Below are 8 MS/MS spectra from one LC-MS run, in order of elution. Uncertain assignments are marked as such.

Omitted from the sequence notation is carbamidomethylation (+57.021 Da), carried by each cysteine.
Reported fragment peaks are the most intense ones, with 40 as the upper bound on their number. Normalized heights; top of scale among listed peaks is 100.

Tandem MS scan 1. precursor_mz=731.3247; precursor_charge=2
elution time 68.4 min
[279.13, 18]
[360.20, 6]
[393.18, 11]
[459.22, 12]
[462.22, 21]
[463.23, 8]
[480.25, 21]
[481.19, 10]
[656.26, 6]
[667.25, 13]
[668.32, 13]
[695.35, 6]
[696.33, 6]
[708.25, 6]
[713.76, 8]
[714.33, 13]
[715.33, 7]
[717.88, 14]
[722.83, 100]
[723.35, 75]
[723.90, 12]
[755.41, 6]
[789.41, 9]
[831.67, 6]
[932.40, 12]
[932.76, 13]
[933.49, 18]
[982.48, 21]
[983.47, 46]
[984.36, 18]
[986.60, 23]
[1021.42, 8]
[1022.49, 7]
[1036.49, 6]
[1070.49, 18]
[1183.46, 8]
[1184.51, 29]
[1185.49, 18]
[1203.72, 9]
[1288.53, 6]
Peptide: [Formyl]-HINSPMSPEYMK [0.80]; alternatively other [0.20]
Measured neutral mass: 1460.635 Da
Peak annotations:
667.25,y5
982.48,y8
1183.46,y10
279.13,b2
393.18,b3
480.25,b4
708.25,b6
1021.42,b9
1184.51,b10
462.22,b4-18
1022.49,b9 iso1
1185.49,b10 iso1

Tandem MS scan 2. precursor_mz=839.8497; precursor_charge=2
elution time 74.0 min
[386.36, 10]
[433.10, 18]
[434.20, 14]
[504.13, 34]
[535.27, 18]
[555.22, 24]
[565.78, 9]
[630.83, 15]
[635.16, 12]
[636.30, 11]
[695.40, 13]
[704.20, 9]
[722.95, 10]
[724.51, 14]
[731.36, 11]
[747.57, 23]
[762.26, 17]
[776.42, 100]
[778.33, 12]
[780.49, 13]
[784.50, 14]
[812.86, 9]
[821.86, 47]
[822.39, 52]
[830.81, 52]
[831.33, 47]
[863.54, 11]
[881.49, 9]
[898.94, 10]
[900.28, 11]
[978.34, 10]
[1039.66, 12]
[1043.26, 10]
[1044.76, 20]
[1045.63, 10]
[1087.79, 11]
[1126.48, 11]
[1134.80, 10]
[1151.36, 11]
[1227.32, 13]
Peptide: [Formyl]-GTDMAMYTGSTTGTTR [0.90]
Theoretical neutral mass: 1677.6974 Da; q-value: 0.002; Measured neutral mass: 1677.685 Da
Peak annotations:
434.20,y4
535.27,y5
636.30,y6
780.49,y8
881.49,y9
433.10,b4
504.13,b5
635.16,b6
1043.26,b10
1126.48,b11-18
830.81,p-18(2+)

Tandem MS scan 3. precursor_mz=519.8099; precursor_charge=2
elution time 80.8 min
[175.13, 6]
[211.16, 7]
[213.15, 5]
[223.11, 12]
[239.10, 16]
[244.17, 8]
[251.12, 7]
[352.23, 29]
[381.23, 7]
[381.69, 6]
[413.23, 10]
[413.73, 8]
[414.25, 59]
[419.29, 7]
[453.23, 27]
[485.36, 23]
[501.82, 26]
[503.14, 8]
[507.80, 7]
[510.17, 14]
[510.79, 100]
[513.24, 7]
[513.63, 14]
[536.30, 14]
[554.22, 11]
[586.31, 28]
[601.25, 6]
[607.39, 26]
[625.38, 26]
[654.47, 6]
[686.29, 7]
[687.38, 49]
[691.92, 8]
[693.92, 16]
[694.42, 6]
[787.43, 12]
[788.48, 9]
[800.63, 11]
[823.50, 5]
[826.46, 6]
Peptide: [Formyl]-PILTTAPVAK [0.85]; alternatively other [0.15]
Theoretical neutral mass: 1037.6121 Da; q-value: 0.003; Measured neutral mass: 1037.605 Da
Peak annotations:
414.25,y4
485.36,y5
586.31,y6
687.38,y7
239.10,b2
352.23,b3
453.23,b4
554.22,b5
625.38,b6
536.30,b5-18
607.39,b6-18
211.16,a2
694.42,a7
510.79,p-18(2+)

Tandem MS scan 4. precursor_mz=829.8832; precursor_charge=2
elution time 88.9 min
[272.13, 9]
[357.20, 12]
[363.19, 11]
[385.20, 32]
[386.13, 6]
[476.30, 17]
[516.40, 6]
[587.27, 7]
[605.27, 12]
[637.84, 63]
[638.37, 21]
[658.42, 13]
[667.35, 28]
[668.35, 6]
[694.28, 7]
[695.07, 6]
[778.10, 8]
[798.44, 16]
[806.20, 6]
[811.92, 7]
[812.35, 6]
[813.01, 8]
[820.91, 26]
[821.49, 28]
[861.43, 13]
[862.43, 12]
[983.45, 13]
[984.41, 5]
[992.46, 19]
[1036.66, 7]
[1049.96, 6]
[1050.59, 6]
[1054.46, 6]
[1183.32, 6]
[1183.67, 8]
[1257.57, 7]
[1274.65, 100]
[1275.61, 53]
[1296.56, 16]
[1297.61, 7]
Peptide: [Formyl]-QDLPNAMNAAEITDK [0.90]
Theoretical neutral mass: 1657.7618 Da; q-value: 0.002; Measured neutral mass: 1657.752 Da
Peak annotations:
363.19,y3
476.30,y4
605.27,y5
861.43,y8
992.46,y9
1274.65,y12
637.84,y12(2+)
694.28,y13(2+)
272.13,b2
385.20,b3
667.35,b6
798.44,b7
983.45,b9
1054.46,b10
1183.67,b11
1296.56,b12
587.27,y5-18
658.42,y6-18
1257.57,y12-17
357.20,a3
820.91,p-18(2+)
386.13,b3 iso1
668.35,b6 iso1
984.41,b9 iso1
1275.61,y12 iso1
1297.61,b12 iso1

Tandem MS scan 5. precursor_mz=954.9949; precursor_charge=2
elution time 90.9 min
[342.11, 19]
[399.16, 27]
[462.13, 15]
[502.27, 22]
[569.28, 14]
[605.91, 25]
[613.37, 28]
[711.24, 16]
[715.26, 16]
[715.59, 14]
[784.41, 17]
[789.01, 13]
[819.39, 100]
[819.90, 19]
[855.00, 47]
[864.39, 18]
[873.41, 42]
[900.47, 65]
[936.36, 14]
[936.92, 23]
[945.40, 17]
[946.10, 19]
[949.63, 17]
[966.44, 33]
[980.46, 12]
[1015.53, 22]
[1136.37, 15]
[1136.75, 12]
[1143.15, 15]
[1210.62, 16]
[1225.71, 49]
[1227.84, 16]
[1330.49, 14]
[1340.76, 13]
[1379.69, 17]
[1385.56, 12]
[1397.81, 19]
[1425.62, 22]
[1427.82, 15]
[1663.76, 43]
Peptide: [Formyl]-VVDGLGDPIDGKGPVTDVK [0.90]
Theoretical neutral mass: 1907.9840 Da; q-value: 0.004; Measured neutral mass: 1907.975 Da
Peak annotations:
462.13,y4
715.26,y7
900.47,y9
1015.53,y10
1225.71,y12
613.37,y12(2+)
1340.76,y13
1397.81,y14
784.41,y16(2+)
342.11,b3
399.16,b4
569.28,b6
1663.76,b17
1379.69,y14-18
946.10,p-18(2+)

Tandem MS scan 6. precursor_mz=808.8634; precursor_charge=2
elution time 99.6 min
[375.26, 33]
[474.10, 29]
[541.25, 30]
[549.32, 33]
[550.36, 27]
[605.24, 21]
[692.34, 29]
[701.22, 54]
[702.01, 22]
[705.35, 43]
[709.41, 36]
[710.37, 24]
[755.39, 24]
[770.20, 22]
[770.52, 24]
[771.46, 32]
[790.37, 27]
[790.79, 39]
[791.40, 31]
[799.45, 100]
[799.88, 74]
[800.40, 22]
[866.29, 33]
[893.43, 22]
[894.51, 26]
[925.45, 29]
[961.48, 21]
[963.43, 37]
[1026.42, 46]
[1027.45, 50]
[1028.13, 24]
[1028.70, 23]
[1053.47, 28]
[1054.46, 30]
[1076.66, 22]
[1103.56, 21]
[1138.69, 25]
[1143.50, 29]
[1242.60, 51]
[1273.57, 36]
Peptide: [Formyl]-YYGELTEQMVNNK [0.85]; alternatively other [0.15]
Theoretical neutral mass: 1615.7188 Da; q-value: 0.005; Measured neutral mass: 1615.712 Da
Peak annotations:
375.26,y3
605.24,y5
963.43,y8
1076.66,y9
541.25,b4
755.39,b6
1143.50,b9
1242.60,b10
799.45,p-18(2+)

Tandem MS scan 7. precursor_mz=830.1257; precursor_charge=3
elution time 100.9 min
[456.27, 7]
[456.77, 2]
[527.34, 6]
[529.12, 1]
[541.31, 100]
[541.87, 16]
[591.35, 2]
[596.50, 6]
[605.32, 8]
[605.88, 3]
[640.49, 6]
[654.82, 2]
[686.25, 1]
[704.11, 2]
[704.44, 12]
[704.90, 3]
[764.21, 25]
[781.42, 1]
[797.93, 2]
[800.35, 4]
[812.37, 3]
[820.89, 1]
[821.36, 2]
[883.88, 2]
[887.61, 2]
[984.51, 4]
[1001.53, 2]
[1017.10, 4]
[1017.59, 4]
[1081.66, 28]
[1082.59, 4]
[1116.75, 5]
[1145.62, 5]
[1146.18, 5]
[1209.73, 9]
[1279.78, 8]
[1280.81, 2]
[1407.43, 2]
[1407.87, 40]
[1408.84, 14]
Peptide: VVPISIIGTHVYQPPSCLAPIAR [0.99]
Theoretical neutral mass: 2487.3672 Da; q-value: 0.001; Measured neutral mass: 2487.355 Da
Peak annotations:
456.27,y4
527.34,y5
640.49,y6
800.35,y7
984.51,y9
1081.66,y10
541.31,y10(2+)
1209.73,y11
605.32,y11(2+)
883.88,y16(2+)
1145.62,y21(2+)
764.21,y21(3+)
1116.75,b11
1279.78,b12
1407.87,b13
704.90,b13(2+)
1017.10,b19(2+)
596.50,y11-18(2+)
1082.59,y10 iso1
1280.81,b12 iso1
1408.84,b13 iso1

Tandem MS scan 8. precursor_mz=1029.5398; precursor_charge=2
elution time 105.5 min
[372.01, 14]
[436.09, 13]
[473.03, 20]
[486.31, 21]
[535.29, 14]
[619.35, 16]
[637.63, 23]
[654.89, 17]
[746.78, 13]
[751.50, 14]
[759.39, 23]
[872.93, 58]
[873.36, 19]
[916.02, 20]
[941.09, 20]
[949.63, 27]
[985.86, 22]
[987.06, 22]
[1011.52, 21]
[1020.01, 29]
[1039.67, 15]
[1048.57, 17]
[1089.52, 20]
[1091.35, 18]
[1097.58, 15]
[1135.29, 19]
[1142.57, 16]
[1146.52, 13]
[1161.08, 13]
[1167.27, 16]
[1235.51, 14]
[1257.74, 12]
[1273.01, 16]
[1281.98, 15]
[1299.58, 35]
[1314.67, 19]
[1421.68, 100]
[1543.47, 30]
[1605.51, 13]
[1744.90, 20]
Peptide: ILTWEDPLAELLTGSVGDK selected as M+1 [0.60]; alternatively TIVPLLPGGIEMEGDEIFK [0.15]; alternatively other [0.25]
Measured neutral mass: 2057.065 Da (M+1 peak)
Peak annotations (best match):
1089.52,y11
1299.58,y13
1543.47,y15
916.02,y17(2+)
1039.67,b9
759.39,y8-17
486.31,a4
1011.52,a9
1020.01,p-18(2+)

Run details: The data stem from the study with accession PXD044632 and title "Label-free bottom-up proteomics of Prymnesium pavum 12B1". Organism(s): Prymnesium parvum. Conditions of this sample: strain: 12B1; material: lyophilized cell pellet; extract: tryptic peptides (urea/SDS lysate). enzyme=trypsin. Acquisition: CID on Orbitrap Fusion. Expect fragment mass errors of up to 0.5 m/z.